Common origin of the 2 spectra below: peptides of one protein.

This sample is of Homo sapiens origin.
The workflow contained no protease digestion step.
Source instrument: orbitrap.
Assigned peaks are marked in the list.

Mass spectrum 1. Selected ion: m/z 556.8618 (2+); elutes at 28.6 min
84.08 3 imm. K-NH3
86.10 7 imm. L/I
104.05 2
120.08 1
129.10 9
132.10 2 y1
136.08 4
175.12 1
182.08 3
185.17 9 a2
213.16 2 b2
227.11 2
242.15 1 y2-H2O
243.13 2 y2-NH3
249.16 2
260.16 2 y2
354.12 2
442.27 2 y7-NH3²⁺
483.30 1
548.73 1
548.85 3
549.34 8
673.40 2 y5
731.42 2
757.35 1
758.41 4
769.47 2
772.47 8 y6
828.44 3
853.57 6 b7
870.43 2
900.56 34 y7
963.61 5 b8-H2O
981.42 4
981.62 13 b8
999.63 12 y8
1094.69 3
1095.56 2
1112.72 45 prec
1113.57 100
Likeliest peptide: LVKVREKQL - high

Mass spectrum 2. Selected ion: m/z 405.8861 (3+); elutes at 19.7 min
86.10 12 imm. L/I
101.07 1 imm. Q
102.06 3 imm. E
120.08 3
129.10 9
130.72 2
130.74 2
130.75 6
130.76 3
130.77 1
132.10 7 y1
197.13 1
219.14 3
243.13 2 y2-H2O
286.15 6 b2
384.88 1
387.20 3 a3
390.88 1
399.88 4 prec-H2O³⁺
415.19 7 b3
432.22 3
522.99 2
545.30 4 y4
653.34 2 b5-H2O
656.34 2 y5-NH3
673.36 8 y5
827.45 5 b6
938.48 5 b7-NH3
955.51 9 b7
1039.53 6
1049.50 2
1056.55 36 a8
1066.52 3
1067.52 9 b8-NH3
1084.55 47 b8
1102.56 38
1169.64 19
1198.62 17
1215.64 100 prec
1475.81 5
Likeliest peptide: REEKQRQEL - high

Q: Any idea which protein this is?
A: Myosin-9 (MYH9, P35579).